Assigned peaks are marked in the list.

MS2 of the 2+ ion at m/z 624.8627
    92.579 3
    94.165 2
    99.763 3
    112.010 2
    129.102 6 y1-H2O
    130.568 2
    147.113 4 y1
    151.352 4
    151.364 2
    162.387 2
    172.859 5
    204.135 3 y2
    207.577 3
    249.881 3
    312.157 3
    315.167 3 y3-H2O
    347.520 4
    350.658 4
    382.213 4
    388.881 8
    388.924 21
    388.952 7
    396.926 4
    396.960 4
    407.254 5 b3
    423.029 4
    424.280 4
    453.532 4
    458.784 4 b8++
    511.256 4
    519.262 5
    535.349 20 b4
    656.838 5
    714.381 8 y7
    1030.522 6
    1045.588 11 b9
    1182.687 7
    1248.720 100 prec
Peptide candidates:
- RIHKPVNAEGK, probability 0.99
Intensity explained: 56%

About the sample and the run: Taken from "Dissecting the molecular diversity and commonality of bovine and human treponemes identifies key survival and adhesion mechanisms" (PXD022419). Experimental condition: organism: Treponema phagedenis; material: cell pellet. The protease used was trypsin. Spectra from Q Exactive.